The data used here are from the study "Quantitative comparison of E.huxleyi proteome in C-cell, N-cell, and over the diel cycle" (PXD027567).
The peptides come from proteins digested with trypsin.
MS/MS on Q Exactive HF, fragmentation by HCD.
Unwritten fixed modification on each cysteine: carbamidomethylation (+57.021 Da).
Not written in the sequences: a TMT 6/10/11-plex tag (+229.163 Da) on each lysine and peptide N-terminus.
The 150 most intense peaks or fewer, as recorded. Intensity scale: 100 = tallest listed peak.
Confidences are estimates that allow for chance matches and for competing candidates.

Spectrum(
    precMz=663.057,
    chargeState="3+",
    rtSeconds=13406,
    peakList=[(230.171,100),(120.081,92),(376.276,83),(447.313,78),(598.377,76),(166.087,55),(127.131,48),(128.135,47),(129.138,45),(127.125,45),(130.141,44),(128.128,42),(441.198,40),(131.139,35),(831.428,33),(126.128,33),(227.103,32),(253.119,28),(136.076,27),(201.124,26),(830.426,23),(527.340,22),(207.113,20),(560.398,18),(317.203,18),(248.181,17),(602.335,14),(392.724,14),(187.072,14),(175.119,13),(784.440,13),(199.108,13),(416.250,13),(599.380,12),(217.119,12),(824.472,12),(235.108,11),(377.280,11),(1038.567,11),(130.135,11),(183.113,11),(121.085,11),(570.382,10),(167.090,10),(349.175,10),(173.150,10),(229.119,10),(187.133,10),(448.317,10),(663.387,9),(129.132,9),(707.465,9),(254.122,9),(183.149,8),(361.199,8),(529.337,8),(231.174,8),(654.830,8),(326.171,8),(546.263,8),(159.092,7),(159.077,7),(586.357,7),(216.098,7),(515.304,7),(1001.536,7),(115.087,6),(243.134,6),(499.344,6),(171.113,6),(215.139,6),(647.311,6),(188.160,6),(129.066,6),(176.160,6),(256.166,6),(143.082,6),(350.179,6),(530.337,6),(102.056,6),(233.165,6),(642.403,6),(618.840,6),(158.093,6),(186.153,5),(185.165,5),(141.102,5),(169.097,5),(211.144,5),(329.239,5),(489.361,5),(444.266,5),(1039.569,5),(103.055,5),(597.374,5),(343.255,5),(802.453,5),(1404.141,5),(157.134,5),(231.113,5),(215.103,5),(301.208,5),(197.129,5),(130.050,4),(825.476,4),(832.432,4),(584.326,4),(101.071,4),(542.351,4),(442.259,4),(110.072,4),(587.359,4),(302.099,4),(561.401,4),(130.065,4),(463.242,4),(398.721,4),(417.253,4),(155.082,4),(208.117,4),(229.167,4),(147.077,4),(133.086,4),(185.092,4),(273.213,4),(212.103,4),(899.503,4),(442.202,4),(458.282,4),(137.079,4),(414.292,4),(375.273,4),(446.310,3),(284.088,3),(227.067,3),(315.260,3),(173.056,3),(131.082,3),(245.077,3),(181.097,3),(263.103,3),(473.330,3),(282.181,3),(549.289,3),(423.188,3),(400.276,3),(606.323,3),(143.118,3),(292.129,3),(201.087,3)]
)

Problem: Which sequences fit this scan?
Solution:
  SPLAPEVDLEFLAK - 99%

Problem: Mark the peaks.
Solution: 102.056 is imm. E; 120.081 is imm. F; 121.085 is imm. F 13C; 126.128 is tag reporter; 127.125 is tag reporter; 127.131 is tag reporter; 128.128 is tag reporter; 128.135 is tag reporter; 129.132 is tag reporter; 129.138 is tag reporter; 130.135 is tag reporter; 130.141 is tag reporter; 131.139 is tag reporter; 230.171 is cleaved tag; 231.174 is cleaved tag 13C; 282.181 is int PLA; 317.203 is b1; 326.171 is int PEV; 376.276 is y1; 377.280 is y1 13C; 441.198 is int PEVD; 442.202 is int PEVD 13C; 447.313 is y2; 448.317 is y2 13C; 499.344 is a3; 527.340 is b3; 560.398 is y3; 561.401 is y3 13C; 570.382 is a4; 598.377 is b4; 599.380 is b4 13C; 707.465 is y4; 824.472 is b6; 825.476 is b6 13C; 1038.567 is b8; 1039.569 is b8 13C

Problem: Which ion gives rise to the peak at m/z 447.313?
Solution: The ion observed at m/z 447.313 is y2. It represents the last 2 residues (AK), charge 1+.